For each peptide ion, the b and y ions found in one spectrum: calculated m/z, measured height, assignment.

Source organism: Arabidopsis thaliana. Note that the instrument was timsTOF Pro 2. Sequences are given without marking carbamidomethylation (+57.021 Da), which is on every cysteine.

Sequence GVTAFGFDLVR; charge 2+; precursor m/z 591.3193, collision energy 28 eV
Peak: 1025.542 / 75 = y9+
Peak: 924.494 / 58 = y8+
Peak: 853.457 / 65 = y7+
Peak: 706.388 / 89 = y6+
Peak: 649.367 / 99 = y5+
Peak: 502.298 / 91 = y4+
Peak: 329.182 / 100 = b4+

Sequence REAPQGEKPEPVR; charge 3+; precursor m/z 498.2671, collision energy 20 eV
Peak: 896.458 / 19 = b8+
Peak: 768.363 / 24 = b7+
Peak: 668.846 / 85 = y12++
Peak: 659.841 / 100 = b12++
Peak: 639.321 / 58 = b6+
Peak: 597.336 / 51 = y5+
Peak: 371.240 / 66 = y3+
Peak: 357.188 / 49 = b3+

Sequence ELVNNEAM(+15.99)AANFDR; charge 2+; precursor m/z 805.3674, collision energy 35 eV
Peak: 1154.490 / 63 = y10+
Peak: 1040.447 / 94 = y9+
Peak: 911.404 / 72 = y8+
Peak: 840.367 / 99 = y7+
Peak: 699.331 / 74 = b6+
Peak: 693.331 / 68 = y6+
Peak: 570.288 / 51 = b5+
Peak: 551.257 / 100 = y4+
Peak: 437.214 / 81 = y3+
Peak: 342.202 / 55 = b3+

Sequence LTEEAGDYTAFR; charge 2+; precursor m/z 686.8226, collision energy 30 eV
Peak: 1259.554 / 23 = y11+
Peak: 1158.506 / 14 = y10+
Peak: 1029.464 / 28 = y9+
Peak: 900.421 / 29 = y8+
Peak: 829.384 / 100 = y7+
Peak: 772.362 / 34 = y6+
Peak: 716.310 / 22 = b7+
Peak: 657.336 / 48 = y5+
Peak: 544.261 / 26 = b5+
Peak: 494.272 / 35 = y4+
Peak: 473.224 / 42 = b4+
Peak: 393.224 / 27 = y3+

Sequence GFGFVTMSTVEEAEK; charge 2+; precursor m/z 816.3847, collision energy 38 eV
Peak: 1223.582 / 44 = y11+
Peak: 1124.514 / 76 = y10+
Peak: 1023.466 / 77 = y9+
Peak: 892.426 / 100 = y8+
Peak: 827.376 / 75 = b8+
Peak: 805.394 / 74 = y7+
Peak: 609.303 / 94 = b6+
Peak: 605.278 / 42 = y5+
Peak: 508.255 / 91 = b5+
Peak: 409.187 / 45 = b4+

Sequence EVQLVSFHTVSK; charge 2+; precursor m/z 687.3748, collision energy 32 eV
Peak: 1145.631 / 30 = y10+
Peak: 1017.573 / 63 = y9+
Peak: 904.489 / 74 = y8+
Peak: 805.420 / 65 = y7+
Peak: 718.388 / 46 = y6+
Peak: 571.320 / 48 = y5+
Peak: 569.329 / 56 = b5+
Peak: 470.261 / 31 = b4+
Peak: 434.261 / 79 = y4+
Peak: 357.177 / 100 = b3+
Peak: 333.213 / 58 = y3+

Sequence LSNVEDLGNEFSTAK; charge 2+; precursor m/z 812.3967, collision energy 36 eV
Peak: 1510.702 / 16 = y14+
Peak: 1210.559 / 51 = y11+
Peak: 1081.516 / 32 = y10+
Peak: 853.405 / 100 = y8+
Peak: 796.384 / 72 = y7+
Peak: 771.388 / 70 = b7+
Peak: 658.304 / 48 = b6+
Peak: 553.298 / 95 = y5+
Peak: 543.277 / 90 = b5+
Peak: 406.230 / 40 = y4+
Peak: 315.166 / 81 = b3+

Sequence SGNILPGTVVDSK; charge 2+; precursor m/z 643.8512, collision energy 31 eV
Peak: 1028.599 / 35 = y10+
Peak: 915.515 / 68 = y9+
Peak: 802.430 / 52 = y8+
Peak: 705.378 / 47 = y7+
Peak: 648.356 / 59 = y6+
Peak: 582.325 / 38 = b6+
Peak: 547.309 / 63 = y5+
Peak: 485.272 / 66 = b5+
Peak: 448.240 / 58 = y4+
Peak: 372.188 / 100 = b4+
Peak: 259.104 / 15 = b3+